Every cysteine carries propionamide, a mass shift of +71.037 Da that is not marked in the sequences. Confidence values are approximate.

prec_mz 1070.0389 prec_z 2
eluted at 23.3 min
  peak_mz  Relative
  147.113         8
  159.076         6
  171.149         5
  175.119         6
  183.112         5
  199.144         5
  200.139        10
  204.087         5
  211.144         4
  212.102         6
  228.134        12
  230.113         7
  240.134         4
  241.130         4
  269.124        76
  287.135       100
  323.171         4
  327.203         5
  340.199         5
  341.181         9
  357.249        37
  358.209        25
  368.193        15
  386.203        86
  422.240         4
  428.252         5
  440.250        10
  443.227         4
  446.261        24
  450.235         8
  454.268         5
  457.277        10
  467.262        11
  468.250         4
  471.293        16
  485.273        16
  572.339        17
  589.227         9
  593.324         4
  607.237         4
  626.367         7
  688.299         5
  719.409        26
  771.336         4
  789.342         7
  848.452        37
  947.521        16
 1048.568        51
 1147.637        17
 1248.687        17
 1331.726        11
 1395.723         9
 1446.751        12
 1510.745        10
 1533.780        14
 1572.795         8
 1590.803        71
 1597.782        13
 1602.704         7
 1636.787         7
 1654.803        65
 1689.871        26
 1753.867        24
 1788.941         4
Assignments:
mz,ion
147.113,y1 +K
357.249,y3 +PL
471.293,y4 +N
572.339,y5 +T
719.409,y6 +F
848.452,y7 +E
947.521,y8 +V
1048.568,y9 +T
1147.637,y10 +V
1248.687,y11 +T
1395.723,y12 +M(ox)
1510.745,y13 +D
1597.782,y14 +S
1654.803,y15 +G
1753.867,y16 +V
159.076,b2 +GT
287.135,b3 +Q
386.203,b4 +V
485.273,b5 +V
454.268,y4-NH3
1331.726,y12-CH4SO
1446.751,y13-CH4SO
1533.780,y14-CH4SO
1590.803,y15-CH4SO
1636.787,y15-H2O
1689.871,y16-CH4SO
1788.941,y17-CH4SO
269.124,b3-H2O
368.193,b4-H2O
467.262,b5-H2O
468.250,b5-NH3
358.209,a4
457.277,a5
171.149,VV-CO internal
199.144,VV internal
200.139,QV-CO internal
211.144,PL internal
212.102,NP internal
228.134,QV internal
230.113,TQ internal
327.203,QVV internal
428.252,TQVV internal
Peptide call: GTQVVGSDM(ox)TVTVEFTNPLK
Certainty: near certain
Alternative assignments: none close
Calculated mass: 2138.0565 Da | Share of listed intensity explained: 86% | Bonds covered: 17 of 19 | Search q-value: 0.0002 | Taxon: Homo sapiens | Stretches of unproven order: G1-T2, P18-L19

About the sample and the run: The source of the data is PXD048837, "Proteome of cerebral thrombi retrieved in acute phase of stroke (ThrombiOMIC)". The sample is from Homo sapiens. Proteins were proteolysed with trypsin. Fragment spectra were generated by HCD and measured on Q Exactive.